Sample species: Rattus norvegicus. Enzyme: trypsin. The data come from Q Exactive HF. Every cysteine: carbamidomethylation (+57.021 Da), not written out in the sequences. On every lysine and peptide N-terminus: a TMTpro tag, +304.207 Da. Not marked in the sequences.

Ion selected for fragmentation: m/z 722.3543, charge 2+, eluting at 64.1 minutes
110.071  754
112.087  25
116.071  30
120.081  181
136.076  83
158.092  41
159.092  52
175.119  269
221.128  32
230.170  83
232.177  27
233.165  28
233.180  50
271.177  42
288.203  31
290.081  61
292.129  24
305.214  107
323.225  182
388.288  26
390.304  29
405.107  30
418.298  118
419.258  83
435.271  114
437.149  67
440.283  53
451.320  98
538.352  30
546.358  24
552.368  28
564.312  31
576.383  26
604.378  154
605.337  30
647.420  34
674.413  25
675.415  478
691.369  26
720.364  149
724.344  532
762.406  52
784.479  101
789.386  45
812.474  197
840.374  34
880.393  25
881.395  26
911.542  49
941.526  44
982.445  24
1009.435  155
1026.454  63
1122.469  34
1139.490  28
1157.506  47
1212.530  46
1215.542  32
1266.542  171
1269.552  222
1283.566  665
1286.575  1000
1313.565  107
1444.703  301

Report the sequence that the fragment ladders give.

The 2+ precursor ion, m/z 722.3543, has neutral mass 1442.694 Da.

y ions: C-terminus first, starting mass water plus a proton (19.018):
y1 175.119: +156.101 = R
y2 288.203: +113.084 = L/I
y3 435.271: +147.068 = F
y4 564.312: +129.041 = E
y5 724.344: +160.032 = C(+57.02)
What is left from the last y ion to MH+: 719.36 = a gap, not read here

With a proton (1.007) as the starting point, the b ladder from the N-terminus reads:
b1 419.258: +418.251 = N with the terminal +304.21
b2 605.337: +186.079 = W
b3 720.364: +115.027 = D
b4 880.393: +160.029 = C(+57.02)
b5 1009.435: +129.042 = E
Step from the final b ion to the whole peptide (MH+ - H2O): 416.26 = a gap, not read here

The matching peptide is NWDCEFIR; 1442.694 Da is its calculated mass. Note that the steps do not separate L from I.

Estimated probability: 0.99
Peak labels: 724.344 = y5, 175.119 = y1, 120.081 = immonium F, 1009.435 = b5, 720.364 = b3, 435.271 = y3, 305.214 = intact tag, 419.258 = b1, 437.149 = int(CEF), 159.092 = immonium W, 271.177 = y2-NH3, 158.092 = y1-NH3, 288.203 = y2, 564.312 = y4, 405.107 = int(DCE), 605.337 = b2, 881.395 = b4 13C, 112.087 = immonium R-NH3, 880.393 = b4